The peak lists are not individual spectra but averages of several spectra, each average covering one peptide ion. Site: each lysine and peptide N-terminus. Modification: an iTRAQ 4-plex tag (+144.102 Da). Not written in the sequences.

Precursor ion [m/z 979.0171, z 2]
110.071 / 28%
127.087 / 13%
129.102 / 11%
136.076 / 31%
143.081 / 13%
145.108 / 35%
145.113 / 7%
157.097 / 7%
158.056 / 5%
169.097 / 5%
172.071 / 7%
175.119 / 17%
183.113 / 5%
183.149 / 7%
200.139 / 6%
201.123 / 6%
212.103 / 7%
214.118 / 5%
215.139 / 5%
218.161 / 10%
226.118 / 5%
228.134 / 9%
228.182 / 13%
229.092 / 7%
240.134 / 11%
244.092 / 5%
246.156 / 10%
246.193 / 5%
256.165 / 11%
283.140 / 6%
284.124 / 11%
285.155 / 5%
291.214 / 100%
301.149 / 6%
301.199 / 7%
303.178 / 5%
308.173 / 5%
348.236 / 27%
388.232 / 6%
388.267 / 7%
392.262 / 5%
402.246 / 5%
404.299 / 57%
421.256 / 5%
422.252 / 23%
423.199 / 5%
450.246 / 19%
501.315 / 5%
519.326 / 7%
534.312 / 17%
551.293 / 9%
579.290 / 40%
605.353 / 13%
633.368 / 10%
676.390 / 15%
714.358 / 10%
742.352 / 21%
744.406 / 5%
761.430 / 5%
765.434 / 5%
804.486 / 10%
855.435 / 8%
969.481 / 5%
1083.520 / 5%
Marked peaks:
m/z 291.214: y1
m/z 404.299: y2
m/z 519.326: y3
m/z 633.368: y4
m/z 761.430: y5
m/z 246.156: b1
m/z 303.178: b2
m/z 450.246: b3
m/z 579.290: b4
m/z 742.352: b5
m/z 855.435: b6
m/z 969.481: b7
m/z 1083.520: b8
m/z 501.315: y3-H2O
m/z 744.406: y5-NH3
m/z 218.161: a1
m/z 422.252: a3
m/z 551.293: a4
m/z 714.358: a5
m/z 200.139: internal-LN-CO
m/z 228.134: internal-LN
m/z 229.092: internal-NN
m/z 136.076: Imm-Y
m/z 145.108: intact tag
Putative peptide: TGFEYLNNLQNDLK
Posterior probability: 0.99
Alternatives: none
Mods: only the fixed ones; Matched intensity: 55%; Residues the ladder does not order: none

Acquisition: The sample under study is from Plasmodium falciparum. Precursor fragmentation: HCD.